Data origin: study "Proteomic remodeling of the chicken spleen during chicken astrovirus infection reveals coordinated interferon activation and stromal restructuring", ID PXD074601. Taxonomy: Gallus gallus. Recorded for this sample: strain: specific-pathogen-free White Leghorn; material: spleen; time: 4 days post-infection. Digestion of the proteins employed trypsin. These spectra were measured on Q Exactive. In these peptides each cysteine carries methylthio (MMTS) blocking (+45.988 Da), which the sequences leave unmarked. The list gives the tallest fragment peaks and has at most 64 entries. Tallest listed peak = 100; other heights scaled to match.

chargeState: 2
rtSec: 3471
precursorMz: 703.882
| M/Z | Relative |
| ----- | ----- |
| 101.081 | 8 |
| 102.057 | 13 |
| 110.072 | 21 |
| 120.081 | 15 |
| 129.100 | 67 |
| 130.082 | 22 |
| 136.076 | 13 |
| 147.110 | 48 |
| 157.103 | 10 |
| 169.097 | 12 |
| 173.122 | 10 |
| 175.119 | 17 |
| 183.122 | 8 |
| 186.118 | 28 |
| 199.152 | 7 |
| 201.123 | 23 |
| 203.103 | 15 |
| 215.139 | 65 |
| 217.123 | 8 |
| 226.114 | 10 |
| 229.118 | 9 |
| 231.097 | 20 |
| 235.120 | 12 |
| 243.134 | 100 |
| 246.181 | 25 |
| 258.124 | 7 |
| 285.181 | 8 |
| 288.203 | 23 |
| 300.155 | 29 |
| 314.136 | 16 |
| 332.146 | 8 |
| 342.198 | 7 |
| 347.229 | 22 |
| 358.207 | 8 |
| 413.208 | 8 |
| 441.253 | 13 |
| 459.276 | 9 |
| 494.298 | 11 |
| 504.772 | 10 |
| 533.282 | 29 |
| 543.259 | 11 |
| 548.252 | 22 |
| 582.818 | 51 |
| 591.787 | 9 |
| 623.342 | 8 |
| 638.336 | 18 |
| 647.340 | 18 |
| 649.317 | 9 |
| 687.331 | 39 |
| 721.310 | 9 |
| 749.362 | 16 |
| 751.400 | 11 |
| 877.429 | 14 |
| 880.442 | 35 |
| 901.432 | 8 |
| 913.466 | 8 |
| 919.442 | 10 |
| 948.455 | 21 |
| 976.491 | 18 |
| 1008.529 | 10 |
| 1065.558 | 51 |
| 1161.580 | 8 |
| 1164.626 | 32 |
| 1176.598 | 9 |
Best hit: LEVGKEQEFTVK
Match confidence: 99%
Theoretical neutral mass: 1405.7453 Da
Matched intensity: 49%
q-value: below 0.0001
Protein: Filamin (Q90WF1)
Order not fixed by the main ion series: none
Identified fragments:
y1: 147.110
y2: 246.181
y3: 347.229
y4: 494.298
y5: 623.342
y6: 751.400
y7: 880.442
y8: 1008.529
y8^2: 504.772
y9: 1065.558
y9^2: 533.282
y10: 1164.626
y10^2: 582.818
y11^2: 647.340
b2: 243.134
b8: 913.466
b10: 1161.580
y11-18^2: 638.336
a2: 215.139
int TV: 201.123
int EV: 229.118
F immonium: 120.081